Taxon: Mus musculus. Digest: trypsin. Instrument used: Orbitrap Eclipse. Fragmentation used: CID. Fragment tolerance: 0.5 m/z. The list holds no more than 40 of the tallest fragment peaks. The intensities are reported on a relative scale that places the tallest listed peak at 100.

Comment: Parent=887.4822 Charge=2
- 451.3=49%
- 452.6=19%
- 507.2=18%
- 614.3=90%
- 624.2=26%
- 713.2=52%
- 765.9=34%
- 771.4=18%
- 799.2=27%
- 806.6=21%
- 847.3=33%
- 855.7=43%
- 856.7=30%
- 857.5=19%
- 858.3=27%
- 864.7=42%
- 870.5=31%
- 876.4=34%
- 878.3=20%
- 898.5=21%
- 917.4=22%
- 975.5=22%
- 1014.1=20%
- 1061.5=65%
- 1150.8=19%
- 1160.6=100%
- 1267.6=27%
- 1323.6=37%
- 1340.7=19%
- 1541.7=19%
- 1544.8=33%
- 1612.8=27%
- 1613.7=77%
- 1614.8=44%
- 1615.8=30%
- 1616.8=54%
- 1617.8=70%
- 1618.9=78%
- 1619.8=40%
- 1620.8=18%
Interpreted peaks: y1+ +K[TMTpro] 451.3, y2+ +Y 614.3, y3+ +V 713.2, y4+ +Y 876.4, y5+ +V 975.5, y8+ +SYS[Formyl] 1340.7, b4+ 799.2, b5+ +V 898.5, b6+ +Y 1061.5, b7+ +V 1160.6, b8+ +Y 1323.6, a4+ 771.4, precursor-H2O++ 878.3
Candidates:
1. [TMTpro]-ESYS[Formyl]VYVYK[TMTpro] (prob. 55%)
2. [TMTpro]-ES[Formyl]YSVYVYK[TMTpro] (prob. 35%)
The site of the modification is ambiguous.
Observed mass: 1772.950 Da